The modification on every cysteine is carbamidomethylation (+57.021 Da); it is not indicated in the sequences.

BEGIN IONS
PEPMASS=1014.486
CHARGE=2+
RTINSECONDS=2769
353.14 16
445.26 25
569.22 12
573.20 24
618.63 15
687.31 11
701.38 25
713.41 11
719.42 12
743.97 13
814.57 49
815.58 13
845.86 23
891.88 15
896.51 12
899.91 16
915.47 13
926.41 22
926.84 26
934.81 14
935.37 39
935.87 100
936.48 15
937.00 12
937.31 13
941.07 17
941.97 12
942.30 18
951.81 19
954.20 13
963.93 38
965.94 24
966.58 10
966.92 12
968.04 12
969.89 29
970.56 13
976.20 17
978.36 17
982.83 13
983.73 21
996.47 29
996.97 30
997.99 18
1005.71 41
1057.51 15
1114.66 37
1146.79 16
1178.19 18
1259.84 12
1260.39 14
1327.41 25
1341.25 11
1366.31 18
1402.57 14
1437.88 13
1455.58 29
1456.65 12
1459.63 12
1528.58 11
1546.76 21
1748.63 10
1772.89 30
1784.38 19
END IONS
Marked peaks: 353.14 (b4), 445.26 (y5), 569.22 (b6), 573.20 (y6), 701.38 (y7), 713.41 (b8), 814.57 (y8), 815.58 (y8 13C), 896.51 (y9-NH3 or b11-H2O), 935.87 (y21++), 963.93 (y22++), 970.56 (y10), 1005.71 (parent-H2O++), 1057.51 (y11), 1114.66 (y12), 1402.57 (y16), 1455.58 (b17), 1456.65 (b17 13C), 1459.63 (y17), 1546.76 (y18), 1772.89 (y20)
Assignment: TGPPESGSGGSGSGVLQQGAAAR (secure)
Modifications: none
Chemical formula: C81H134N28O33
Calculated mass: 2026.9668 Da
Bond coverage: 15 of 22
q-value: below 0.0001
From protein: Apple domain-containing protein (AB1Y20_005108, A0AB34J5B5)
Position in protein: 796-818
Measured neutral mass: 2026.957 Da

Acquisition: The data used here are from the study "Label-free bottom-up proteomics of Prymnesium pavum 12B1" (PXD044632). The biological source of the sample is Prymnesium parvum. Sample details: strain: 12B1; material: lyophilized cell pellet; extract: tryptic peptides (urea/SDS lysate). For digestion, trypsin was used. MS2 spectra: CID, acquired on Orbitrap Fusion. The fragment scans are low resolution (about ±0.5 m/z).